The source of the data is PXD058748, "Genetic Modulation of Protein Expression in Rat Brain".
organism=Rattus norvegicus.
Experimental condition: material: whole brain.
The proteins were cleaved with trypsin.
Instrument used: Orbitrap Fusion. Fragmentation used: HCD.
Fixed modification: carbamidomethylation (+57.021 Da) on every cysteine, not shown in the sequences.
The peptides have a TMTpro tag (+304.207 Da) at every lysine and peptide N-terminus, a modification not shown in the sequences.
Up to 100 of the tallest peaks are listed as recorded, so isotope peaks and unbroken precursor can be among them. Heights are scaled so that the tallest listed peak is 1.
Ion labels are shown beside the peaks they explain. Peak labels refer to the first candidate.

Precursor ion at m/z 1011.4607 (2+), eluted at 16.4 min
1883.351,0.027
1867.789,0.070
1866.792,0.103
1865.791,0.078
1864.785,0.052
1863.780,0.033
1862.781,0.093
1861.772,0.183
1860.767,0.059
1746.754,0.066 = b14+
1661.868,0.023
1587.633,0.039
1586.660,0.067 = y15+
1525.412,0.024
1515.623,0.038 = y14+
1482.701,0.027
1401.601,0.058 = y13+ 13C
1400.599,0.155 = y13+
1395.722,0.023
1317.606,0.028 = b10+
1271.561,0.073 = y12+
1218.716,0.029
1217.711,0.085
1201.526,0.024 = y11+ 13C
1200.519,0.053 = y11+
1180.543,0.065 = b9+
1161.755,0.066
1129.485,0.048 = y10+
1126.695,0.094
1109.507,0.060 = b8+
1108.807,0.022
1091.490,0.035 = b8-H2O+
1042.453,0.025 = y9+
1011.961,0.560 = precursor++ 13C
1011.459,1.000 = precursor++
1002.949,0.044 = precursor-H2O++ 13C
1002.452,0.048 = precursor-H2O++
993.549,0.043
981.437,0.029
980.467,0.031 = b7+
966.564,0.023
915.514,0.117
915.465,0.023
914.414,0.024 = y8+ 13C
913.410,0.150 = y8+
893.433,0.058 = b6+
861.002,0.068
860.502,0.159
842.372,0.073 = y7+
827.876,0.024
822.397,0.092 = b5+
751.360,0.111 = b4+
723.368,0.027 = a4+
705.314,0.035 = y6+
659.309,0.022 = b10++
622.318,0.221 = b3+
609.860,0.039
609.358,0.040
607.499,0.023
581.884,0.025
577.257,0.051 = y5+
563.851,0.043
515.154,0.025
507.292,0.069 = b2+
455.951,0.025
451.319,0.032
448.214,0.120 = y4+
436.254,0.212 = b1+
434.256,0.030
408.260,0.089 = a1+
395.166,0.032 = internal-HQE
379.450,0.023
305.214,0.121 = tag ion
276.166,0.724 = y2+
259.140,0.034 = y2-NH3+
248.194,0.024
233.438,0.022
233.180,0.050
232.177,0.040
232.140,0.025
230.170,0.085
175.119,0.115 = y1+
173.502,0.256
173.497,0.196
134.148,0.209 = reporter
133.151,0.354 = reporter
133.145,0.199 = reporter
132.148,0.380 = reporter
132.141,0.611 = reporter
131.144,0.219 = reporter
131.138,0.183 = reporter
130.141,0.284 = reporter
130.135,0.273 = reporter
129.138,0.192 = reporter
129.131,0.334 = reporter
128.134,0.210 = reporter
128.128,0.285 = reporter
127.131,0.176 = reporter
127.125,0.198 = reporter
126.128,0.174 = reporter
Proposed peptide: MADEAASEAHQEGDTR
Match confidence: 99%
Elemental formula: C74[13C]7H129N23[15N]2O33S
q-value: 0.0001
Measured neutral mass: 2020.907 Da
Residues whose order the peaks leave open: G13-D14